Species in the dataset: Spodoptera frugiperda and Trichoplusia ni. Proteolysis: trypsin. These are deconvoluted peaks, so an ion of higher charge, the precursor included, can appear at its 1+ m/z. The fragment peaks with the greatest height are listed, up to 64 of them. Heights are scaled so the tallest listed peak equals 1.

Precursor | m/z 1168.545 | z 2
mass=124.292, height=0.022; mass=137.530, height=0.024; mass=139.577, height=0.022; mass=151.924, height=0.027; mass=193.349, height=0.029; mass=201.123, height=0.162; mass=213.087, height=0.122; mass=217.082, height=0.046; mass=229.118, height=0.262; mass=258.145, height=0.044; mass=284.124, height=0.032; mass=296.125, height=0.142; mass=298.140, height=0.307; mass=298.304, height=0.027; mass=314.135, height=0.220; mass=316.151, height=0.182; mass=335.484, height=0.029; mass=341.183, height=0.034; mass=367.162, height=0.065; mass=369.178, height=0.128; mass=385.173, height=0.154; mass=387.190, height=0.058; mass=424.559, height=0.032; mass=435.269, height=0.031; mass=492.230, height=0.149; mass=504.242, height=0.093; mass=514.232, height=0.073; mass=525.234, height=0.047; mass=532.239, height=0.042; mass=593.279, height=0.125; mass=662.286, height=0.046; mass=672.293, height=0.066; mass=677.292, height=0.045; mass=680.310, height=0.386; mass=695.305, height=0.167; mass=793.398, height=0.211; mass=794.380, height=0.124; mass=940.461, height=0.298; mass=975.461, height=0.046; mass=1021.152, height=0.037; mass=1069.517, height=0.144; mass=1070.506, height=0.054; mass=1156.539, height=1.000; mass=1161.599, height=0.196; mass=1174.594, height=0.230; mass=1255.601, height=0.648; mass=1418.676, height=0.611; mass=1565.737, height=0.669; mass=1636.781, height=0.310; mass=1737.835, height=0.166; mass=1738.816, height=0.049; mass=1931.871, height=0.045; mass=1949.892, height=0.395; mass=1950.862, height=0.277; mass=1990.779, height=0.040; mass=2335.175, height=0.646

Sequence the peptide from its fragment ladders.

The precursor ion at m/z 1168.545 carries charge 2+, so its neutral mass is 2335.075 Da.

y series, C-terminal residue first, counted from water plus a proton (19.018):
y(n) 492.230: +473.212 = residues left unassigned
y(n) 593.279: +101.049 = T
y(n) 680.310: +87.031 = S
y(n) 793.398: +113.088 = L/I
y(n) 940.461: +147.063 = F
y(n) 1069.517: +129.056 = E
y(n) 1156.539: +87.022 = S
y(n) 1255.601: +99.062 = V
y(n) 1418.676: +163.075 = Y
y(n) 1565.737: +147.061 = F
y(n) 1636.781: +71.044 = A
y(n) 1737.835: +101.054 = T
End of the y ladder to MH+: 598.25 = residues left unassigned

For the b series, read from the N-terminus and start from a proton (1.007):
b2 229.118: +228.111 = a gap (could be D + L/I, or E + V, or M + P, in either order)
b3 316.151: +87.033 = S
b4 387.190: +71.039 = A

Across the two ladders, b 387.190 to the complement of y 1737.835: 212.07 = a gap (could be D + P, in either order)

That gives [gap 228.111]SA[gap 212.07]TAFYVSEFLST[gap 473.212]; these steps do not settle the rest. Leu and Ile weigh the same, so both are written L.

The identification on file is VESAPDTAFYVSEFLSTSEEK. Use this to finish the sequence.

228.111 Da is VE, whose residues add up to 228.111.
212.07 Da is PD, whose residues add up to 212.080.
473.212 Da is SEEK, whose residues add up to 473.212.
Peptide mass: 2335.074 Da (calculated).

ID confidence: confident
Peak assignments: 201.123 = a2+; 213.087 = internal-PD; 217.082 = internal-ES; 229.118 = b2+; 258.145 = y2-H2O+; 284.124 = internal-APD; 296.125 = internal-PDT-H2O; 298.140 = b3-H2O+; 314.135 = internal-PDT; 316.151 = b3+; 369.178 = b4-H2O+; 385.173 = internal-ESAP; 387.190 = b4+; 492.230 = y4+; 532.239 = internal-PDTAF; 593.279 = y5+; 662.286 = y6-H2O+; 680.310 = y6+; 695.305 = internal-PDTAFY; 793.398 = y7+; 940.461 = y8+; 975.461 = y17++; 1069.517 = y9+; 1156.539 = y10+; 1255.601 = y11+; 1418.676 = y12+; 1565.737 = y13+; 1636.781 = y14+; 1737.835 = y15+; 1931.871 = b18+; 1949.892 = y17+